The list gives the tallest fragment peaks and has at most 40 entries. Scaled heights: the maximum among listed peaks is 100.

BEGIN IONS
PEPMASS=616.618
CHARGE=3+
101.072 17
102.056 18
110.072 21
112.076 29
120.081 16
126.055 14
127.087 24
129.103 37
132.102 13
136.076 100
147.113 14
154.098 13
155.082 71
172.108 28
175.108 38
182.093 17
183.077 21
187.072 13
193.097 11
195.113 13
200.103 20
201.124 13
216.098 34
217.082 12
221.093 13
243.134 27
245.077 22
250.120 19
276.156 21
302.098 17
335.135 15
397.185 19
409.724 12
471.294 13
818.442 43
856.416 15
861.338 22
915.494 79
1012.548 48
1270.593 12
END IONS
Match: QATNYGEDLTKNHDEL (90%)
Modifications: none
Formula: C77H118N22O31
Intensity explained: 38%
Bonds covered: 4 of 15
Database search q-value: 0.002
From protein: Reticulocalbin-1 (Rcn1, Q05186)
Species: Mus musculus
Measured neutral mass: 1846.832 Da
Stretches of unproven order: Q1-A2, T3-Y5, G6-L9, T10-E15
Ion assignments: y1 = 132.102; y7 = 856.416; y11 = 1270.593; b2 = 200.103; y2-H2O = 243.134; b2-H2O = 182.093; b2-NH3 = 183.077; b4-H2O = 397.185; b8-H2O = 861.338; a1 = 101.072; a2 = 172.108; GED internal = 302.098; NYG internal = 335.135; imm E = 102.056; imm H = 110.072; imm Y = 136.076

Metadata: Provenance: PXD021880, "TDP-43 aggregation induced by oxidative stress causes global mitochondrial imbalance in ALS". Taxonomy: Mus musculus. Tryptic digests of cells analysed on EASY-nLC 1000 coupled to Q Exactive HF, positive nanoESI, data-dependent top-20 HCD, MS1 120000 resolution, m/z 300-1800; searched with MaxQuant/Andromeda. Protein cleavage by trypsin. Data were collected on Q Exactive HF. Charge deconvolution was applied to those fragments whose charge was readable.